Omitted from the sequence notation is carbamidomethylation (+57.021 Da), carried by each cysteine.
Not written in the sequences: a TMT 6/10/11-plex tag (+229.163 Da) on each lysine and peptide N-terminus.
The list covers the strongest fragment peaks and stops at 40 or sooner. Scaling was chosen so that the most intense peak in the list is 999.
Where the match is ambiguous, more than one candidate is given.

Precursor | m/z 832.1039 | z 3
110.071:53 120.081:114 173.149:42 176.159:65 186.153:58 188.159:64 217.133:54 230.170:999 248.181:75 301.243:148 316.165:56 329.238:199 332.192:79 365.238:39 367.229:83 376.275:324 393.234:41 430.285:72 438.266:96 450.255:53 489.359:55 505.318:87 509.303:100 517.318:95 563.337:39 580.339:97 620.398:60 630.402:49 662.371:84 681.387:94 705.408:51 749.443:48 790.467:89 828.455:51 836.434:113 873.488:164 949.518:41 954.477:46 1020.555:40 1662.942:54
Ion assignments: imm(H) at 110.071 | imm(F) at 120.081 | intact tag at 230.170 | int. PFA at 316.165 | b5-18^2+ at 332.192 | b1 at 367.229 | y1 at 376.275 | b2 at 438.266 | y2 at 489.359 | b3 at 509.303 | b4 at 580.339 | y3 at 620.398 | b5 at 681.387 | y4 at 749.443 | b6 at 828.455
Interpretation: HAAATFCSNQPFALEMIK, almost certain, 99%
Modifications: only the fixed ones
Chemical formula: C106[13C]8H178N26[15N]2O30S2
Theoretical neutral mass: 2493.2914 Da
Precursor error: -0.6 ppm
Backbone bonds with an ion: 10 of 17
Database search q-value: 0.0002
Source protein: Rho guanine nucleotide exchange factor 12 (ARHGEF12, Q9NZN5)
Precursor neutral mass: 2493.290 Da
Order not fixed by the main ion series: C7-L14

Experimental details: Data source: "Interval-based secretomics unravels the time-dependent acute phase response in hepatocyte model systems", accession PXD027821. Derived from Homo sapiens. Secretomes dried, processed by SP3, digested with trypsin/LysC, TMT-labelled, pooled, high-pH reversed-phase fractionated into 8 fractions; nanoLC C18 50 cm, DDA on Q Exactive Plus or Orbitrap Fusion Lumos. The sample: material: secretome (cell culture supernatant). The protease used was trypsin.